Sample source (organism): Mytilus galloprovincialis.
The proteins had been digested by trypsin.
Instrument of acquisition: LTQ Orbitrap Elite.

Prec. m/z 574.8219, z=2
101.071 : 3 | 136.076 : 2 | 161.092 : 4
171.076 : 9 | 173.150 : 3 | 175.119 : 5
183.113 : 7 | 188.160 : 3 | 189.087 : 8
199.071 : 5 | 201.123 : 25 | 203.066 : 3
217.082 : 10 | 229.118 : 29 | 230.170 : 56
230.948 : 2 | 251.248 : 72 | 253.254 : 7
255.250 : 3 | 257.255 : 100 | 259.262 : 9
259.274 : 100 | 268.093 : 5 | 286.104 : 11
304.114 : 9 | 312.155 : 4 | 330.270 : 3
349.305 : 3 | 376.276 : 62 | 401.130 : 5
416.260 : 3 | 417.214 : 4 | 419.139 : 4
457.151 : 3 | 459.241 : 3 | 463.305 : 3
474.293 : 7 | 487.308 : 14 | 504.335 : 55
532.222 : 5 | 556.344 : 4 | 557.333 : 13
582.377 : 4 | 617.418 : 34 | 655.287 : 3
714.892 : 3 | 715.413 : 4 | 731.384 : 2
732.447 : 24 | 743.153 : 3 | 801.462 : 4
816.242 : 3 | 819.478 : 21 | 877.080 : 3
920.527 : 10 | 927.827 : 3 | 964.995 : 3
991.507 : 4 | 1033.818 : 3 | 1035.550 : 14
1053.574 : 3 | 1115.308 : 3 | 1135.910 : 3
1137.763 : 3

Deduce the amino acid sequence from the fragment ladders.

Precursor m/z 574.8219 at 2+ works out to 1147.629 Da neutral mass.

y series | from C-terminus | start H2O + H+ (19.018):
y1 376.276: +357.258 = K(+229.16)
y2 504.335: +128.059 = Q
y3 617.418: +113.083 = L/I
y4 732.447: +115.029 = D
y5 819.478: +87.031 = S
y6 920.527: +101.049 = T
y7 1035.550: +115.023 = D
Intact peptide (MH+) less the final y ion: 113.09 = L/I

b series, read from the N-terminus, beginning at a proton (1.007):
b2 229.118: +228.111 = possibly D + L/I, or E + V, or M + P (order not shown)
b? 532.222: +303.104 = an unassigned stretch
Taking water and the last b ion from MH+ leaves 598.40 = an unassigned stretch

The sequence assigned to this spectrum is IDTSDLQK[TMT6plex], and its computed mass is 1147.629 Da. The masses do not tell L from I, so that choice is not read from the ladders.

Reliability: secure, 99%
Peak annotations: 101.07 is immonium Q, 201.12 is a2, 229.12 is b2, 230.17 is tag ion, 286.10 is internal DTS-H2O, 304.11 is internal DTS, 312.16 is b3-H2O, 376.28 is y1, 419.14 is internal DTSD, 487.31 is y2-NH3, 504.34 is y2, 532.22 is b5, 617.42 is y3, 715.41 is y4-NH3, 732.45 is y4, 801.46 is y5-H2O, 819.48 is y5, 920.53 is y6, 1035.55 is y7